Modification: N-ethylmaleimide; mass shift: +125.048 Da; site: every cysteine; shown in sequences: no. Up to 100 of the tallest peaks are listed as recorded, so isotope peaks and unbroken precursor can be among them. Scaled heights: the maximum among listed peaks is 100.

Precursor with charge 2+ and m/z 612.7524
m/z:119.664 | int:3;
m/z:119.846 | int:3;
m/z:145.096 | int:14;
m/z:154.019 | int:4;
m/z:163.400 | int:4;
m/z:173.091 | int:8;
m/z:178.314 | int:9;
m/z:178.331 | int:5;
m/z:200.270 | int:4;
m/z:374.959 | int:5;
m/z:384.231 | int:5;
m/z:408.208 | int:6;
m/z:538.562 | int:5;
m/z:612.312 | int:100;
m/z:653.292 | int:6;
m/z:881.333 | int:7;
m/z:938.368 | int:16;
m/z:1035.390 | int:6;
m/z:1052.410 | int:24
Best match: TANGCNMSSSK - 0.99
PTMs: only the fixed ones | Formula: C46H77N15O20S2 | Monoisotopic mass: 1223.4911 Da | Cleavages seen: 4 of 10 | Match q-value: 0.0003 | Order taken from the database: T1-A2, G4-C5, N6-M7, S8-K11
Assignments: 1052.410 y_9; 938.368 y_8; 145.096 a_2; 173.091 b_2; 653.292 y_6; 1035.390 y_9-NH3; 408.208 y_4

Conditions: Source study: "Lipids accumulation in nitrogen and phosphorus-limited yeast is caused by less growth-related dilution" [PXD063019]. Organisms in this study: Yarrowia lipolytica and Rhodotorula toruloides. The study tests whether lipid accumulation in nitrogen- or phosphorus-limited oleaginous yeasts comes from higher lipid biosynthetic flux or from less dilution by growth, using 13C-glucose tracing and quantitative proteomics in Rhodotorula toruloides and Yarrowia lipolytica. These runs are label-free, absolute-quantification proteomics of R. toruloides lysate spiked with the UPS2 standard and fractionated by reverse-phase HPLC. Conditions of this sample: strain: IFO0880; material: cells; method: label-free data-dependent acquisition, Orbitrap Fusion Lumos. Enzyme: trypsin. The peptide ions were fragmented by HCD.